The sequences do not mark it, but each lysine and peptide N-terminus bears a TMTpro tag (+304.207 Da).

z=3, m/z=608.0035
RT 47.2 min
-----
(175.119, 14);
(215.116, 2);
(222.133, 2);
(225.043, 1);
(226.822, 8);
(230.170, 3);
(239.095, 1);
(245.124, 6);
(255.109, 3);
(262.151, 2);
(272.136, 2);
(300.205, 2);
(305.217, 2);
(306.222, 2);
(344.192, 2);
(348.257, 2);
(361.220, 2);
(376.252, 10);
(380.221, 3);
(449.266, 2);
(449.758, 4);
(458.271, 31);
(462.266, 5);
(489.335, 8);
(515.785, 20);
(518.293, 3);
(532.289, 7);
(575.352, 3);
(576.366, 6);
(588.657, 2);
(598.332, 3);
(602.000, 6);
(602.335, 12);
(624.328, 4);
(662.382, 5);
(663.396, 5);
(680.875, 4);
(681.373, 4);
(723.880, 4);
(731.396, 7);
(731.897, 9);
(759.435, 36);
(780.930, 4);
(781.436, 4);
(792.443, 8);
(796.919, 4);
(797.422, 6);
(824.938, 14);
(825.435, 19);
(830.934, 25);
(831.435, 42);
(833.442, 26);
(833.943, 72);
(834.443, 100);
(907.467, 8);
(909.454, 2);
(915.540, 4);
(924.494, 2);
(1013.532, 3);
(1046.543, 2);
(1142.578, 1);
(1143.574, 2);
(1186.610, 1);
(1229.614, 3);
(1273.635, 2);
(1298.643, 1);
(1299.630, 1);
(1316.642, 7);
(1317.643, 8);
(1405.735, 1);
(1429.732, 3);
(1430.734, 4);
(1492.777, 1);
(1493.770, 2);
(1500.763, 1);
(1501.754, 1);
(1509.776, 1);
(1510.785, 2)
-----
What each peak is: 175.119 (y1+), 245.124 (y2-NH3+), 262.151 (y2+), 305.217 (cleaved tag), 344.192 (y3-NH3+), 348.257 (a1+), 361.220 (y3+), 376.252 (b1+), 380.221 (y7++), 449.266 (y8-H2O++), 449.758 (y8-NH3++), 458.271 (y8++), 462.266 (y4+), 489.335 (b2+), 515.785 (y9++), 532.289 (b7++), 575.352 (y5+), 576.366 (b3+), 602.000 (parent-H2O+++), 602.335 (parent-H2O+++ isotope), 624.328 (b9++), 662.382 (y6+), 663.396 (b4+), 680.875 (b10++), 681.373 (b10++ isotope), 723.880 (y13++), 731.396 (b11++), 731.897 (b11++ isotope), 759.435 (y7+), 780.930 (b12++), 781.436 (b12++ isotope), 792.443 (b5+), 907.467 (b6+), 915.540 (y8+), 1013.532 (y9-NH3+), 1046.543 (b7-NH3+), 1142.578 (y10-NH3+), 1143.574 (y10-NH3+ isotope), 1229.614 (y11-NH3+), 1316.642 (y12-NH3+), 1317.643 (y12-NH3+ isotope), 1429.732 (y13-NH3+), 1430.734 (y13-NH3+ isotope)
Possible peptides:
1. AISSEDRPSLTVSR (high)
Mods: only the fixed ones | Calculated monoisotopic mass: 1820.9917 Da | Error: -1.7 ppm | Explained intensity: 44% | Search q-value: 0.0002 | Residues whose order the peaks leave open: none

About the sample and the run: The sample originates from Bdellovibrio bacteriovorus HD100. Proteins were digested with trypsin. Data were collected on Orbitrap Fusion Lumos.